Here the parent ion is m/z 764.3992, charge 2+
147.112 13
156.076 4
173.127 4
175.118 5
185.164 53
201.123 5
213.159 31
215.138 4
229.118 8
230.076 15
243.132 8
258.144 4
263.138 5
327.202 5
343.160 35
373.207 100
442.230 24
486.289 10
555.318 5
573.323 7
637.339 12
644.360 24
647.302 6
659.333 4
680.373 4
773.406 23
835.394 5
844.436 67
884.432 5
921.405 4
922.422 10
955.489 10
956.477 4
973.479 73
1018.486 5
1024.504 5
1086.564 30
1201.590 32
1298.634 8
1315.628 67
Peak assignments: 147.112: y1 | 373.207: y3 | 486.289: y4 | 573.323: y5 | 644.360: y6 | 773.406: y7 | 844.436: y8 | 973.479: y9 | 1086.564: y10 | 1201.590: y11 | 1315.628: y12 | 213.159: b2 | 327.202: b3 | 442.230: b4 | 555.318: b5 | 884.432: b8 | 258.144: y2-18 | 1024.504: b10-18 | 185.164: a2 | 173.127: int SL-28 | 201.123: int SL | 215.138: int LE-28 | 229.118: int DL | 230.076: int ND | 243.132: int LE | 343.160: int LND
Plausible peptides:
- VLNDLEAEASLPEK - firm, 99%
Calculated monoisotopic mass: 1526.7828 Da
Error: +0.7 ppm
Intensity explained: 88%
Backbone bonds with an ion: 11 of 13
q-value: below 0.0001
Protein's organism: Homo sapiens
Peptide ends: one end was not made by the enzyme
Stretches of unproven order: V1-L2, P12-E13

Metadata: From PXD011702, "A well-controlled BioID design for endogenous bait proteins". The origin of the sample is Homo sapiens. Conditions of this sample: strain: HCT116; material: cells; treatment: doxorubicin and biotin; dose: doxorubicin 1 µM; biotin 50 µM; time: 24 h; medium: McCoy's 5A with dialyzed FBS; extract: streptavidin enrichment of biotinylated proteins. Enzymatic digestion was performed using trypsin. Measurements were performed with Q Exactive as the instrument. Charge deconvolution was applied to those fragments whose charge was readable.